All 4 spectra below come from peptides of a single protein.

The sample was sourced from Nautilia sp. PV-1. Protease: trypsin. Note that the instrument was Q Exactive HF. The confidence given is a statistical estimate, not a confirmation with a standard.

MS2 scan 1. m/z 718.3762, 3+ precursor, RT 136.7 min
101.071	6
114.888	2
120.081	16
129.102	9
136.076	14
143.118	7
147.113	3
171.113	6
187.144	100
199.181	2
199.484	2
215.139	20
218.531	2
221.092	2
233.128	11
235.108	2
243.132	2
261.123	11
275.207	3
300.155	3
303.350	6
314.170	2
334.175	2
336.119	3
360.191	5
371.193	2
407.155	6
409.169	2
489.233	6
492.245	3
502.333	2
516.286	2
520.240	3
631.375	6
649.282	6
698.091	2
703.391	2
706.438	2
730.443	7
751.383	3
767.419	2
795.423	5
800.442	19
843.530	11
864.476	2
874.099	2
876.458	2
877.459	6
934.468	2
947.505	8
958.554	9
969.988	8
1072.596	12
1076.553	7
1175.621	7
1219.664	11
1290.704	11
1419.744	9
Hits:
1. TIADYGLEAFNN[Deamidated]LVENLKK - 0.95
Peak labels:
| m/z | ion |
|---|---|
| 147.113 | y1 +K |
| 275.207 | y2 +K |
| 502.333 | y4 +NL |
| 631.375 | y5 +E |
| 730.443 | y6 +V |
| 843.530 | y7 +L |
| 958.554 | y8 +N[Deamidated] |
| 1072.596 | y9 +N |
| 1219.664 | y10 +F |
| 1290.704 | y11 +A |
| 1419.744 | y12 +E |
| 795.423 | y14^2 +GL |
| 969.988 | y17^2 +ADY |
| 215.139 | b2 +TI |
| 129.102 | y1-H2O |
| 187.144 | a2 |
| 143.118 | int(GL-CO) |
| 171.113 | int(GL) |
| 221.092 | int(YG) |
| 243.132 | int(LE) |
| 300.155 | int(IAD) |
| 314.170 | int(LEA) |
| 334.175 | int(YGL) |
| 336.119 | int(DYG) |
| 371.193 | int(GLEA) |
| 407.155 | int(ADYG) |
| 120.081 | immonium F |
| 136.076 | immonium Y |

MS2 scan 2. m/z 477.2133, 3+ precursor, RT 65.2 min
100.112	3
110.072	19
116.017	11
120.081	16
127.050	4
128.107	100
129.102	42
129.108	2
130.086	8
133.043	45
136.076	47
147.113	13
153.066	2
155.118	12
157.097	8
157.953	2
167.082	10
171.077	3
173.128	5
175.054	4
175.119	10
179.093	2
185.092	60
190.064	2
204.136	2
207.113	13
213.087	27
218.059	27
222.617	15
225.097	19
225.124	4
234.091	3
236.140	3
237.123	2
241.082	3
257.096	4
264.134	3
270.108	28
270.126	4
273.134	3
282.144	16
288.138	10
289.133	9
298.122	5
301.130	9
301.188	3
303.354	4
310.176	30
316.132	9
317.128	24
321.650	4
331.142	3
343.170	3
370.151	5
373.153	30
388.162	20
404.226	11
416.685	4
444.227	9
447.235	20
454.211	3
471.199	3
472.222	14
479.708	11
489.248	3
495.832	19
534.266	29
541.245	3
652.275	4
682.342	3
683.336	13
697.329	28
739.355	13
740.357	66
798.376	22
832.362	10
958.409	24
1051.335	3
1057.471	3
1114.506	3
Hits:
1. [Acetyl]-IC[Carbamidomethyl]GVC[Carbamidomethyl]TYSHYK - 0.90
Peak labels:
| m/z | ion |
|---|---|
| 147.113 | y1 +K |
| 310.176 | y2 +Y |
| 447.235 | y3 +H |
| 534.266 | y4 +S |
| 697.329 | y5 +Y |
| 798.376 | y6 +T |
| 958.409 | y7 +C[Carbamidomethyl] |
| 479.708 | y7^2 |
| 1057.471 | y8 +V |
| 1114.506 | y9 +G |
| 316.132 | b2 +[Acetyl]-IC[Carbamidomethyl] |
| 373.153 | b3 +G |
| 472.222 | b4 +V |
| 129.102 | y1-H2O |
| 130.086 | y1-NH3 |
| 471.199 | y7-NH3^2 |
| 298.122 | b2-H2O |
| 454.211 | b4-H2O |
| 128.107 | a1 |
| 288.138 | a2 |
| 444.227 | a4 |
| 317.128 | int(C[Carbamidomethyl]GV) |
| 370.151 | int(YSH-H2O) |
| 388.162 | int(YSH) |
| 110.072 | immonium H |
| 133.043 | immonium C(cam) |
| 136.076 | immonium Y |

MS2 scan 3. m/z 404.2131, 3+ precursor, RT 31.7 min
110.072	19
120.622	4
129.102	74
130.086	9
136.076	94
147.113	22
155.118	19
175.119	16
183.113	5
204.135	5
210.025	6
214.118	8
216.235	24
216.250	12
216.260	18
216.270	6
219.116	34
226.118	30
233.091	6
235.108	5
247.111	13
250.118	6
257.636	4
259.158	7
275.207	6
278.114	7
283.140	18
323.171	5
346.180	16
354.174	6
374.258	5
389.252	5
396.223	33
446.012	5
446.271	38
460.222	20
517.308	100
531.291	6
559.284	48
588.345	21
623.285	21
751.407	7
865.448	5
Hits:
1. M[Oxidation]VVNYAAGNKK - 0.99
Peak labels:
| m/z | ion |
|---|---|
| 147.113 | y1 +K |
| 275.207 | y2 +K |
| 389.252 | y3 +N |
| 446.271 | y4 +G |
| 517.308 | y5 +A |
| 259.158 | y5^2 |
| 588.345 | y6 +A |
| 751.407 | y7 +Y |
| 865.448 | y8 +N |
| 247.111 | b2 +M[Oxidation]V |
| 346.180 | b3 +V |
| 460.222 | b4 +N |
| 623.285 | b5 +Y |
| 129.102 | y1-H2O |
| 130.086 | y1-NH3 |
| 183.113 | b2-CH4SO |
| 396.223 | b4-CH4SO |
| 559.284 | b5-CH4SO |
| 219.116 | a2 |
| 214.118 | int(VN) |
| 235.108 | int(YA) |
| 250.118 | int(NY-CO) |
| 278.114 | int(NY) |
| 136.076 | immonium Y |

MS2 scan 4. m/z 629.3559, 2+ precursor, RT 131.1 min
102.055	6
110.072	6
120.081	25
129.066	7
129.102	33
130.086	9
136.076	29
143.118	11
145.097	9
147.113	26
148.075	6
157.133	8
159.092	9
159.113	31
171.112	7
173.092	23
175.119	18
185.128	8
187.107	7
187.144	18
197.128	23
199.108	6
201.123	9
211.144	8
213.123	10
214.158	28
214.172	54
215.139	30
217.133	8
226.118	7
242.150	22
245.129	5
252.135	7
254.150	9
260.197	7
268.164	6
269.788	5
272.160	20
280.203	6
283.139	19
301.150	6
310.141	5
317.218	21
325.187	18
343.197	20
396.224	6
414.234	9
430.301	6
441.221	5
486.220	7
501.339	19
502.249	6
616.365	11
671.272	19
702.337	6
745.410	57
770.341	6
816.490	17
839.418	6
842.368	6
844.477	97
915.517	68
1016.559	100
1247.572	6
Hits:
1. AGITAVEDALGIK - 0.99
Peak labels:
| m/z | ion |
|---|---|
| 147.113 | y1 +K |
| 260.197 | y2 +I |
| 317.218 | y3 +G |
| 430.301 | y4 +L |
| 501.339 | y5 +A |
| 616.365 | y6 +D |
| 745.410 | y7 +E |
| 844.477 | y8 +V |
| 915.517 | y9 +A |
| 1016.559 | y10 +T |
| 129.066 | b2 +AG |
| 242.150 | b3 +I |
| 343.197 | b4 +T |
| 414.234 | b5 +A |
| 129.102 | y1-H2O |
| 130.086 | y1-NH3 |
| 325.187 | b4-H2O |
| 396.224 | b5-H2O |
| 143.118 | int(GI-CO) |
| 145.097 | int(TA-CO) |
| 157.133 | int(AL-CO) |
| 171.112 | int(GI) |
| 173.092 | int(TA) |
| 185.128 | int(AL) |
| 187.144 | int(IT-CO) |
| 197.128 | int(IT-H2O) |
| 215.139 | int(IT) |
| 254.150 | int(GIT-H2O) |
| 272.160 | int(GIT) |
| 102.055 | immonium E |

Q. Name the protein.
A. Quinone-reactive Ni/Fe-hydrogenase large chain (NAMH_0575, B9L8N3, Nautilia profundicola).

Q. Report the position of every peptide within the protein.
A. ICGVCTYSHYK (61-71), AGITAVEDALGIK (72-84), MVVNYAAGNKK (396-406), TIADYGLEAFNNLVENLKK (441-459).

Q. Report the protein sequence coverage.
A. Residue count: 54 covered of 579 total (9%).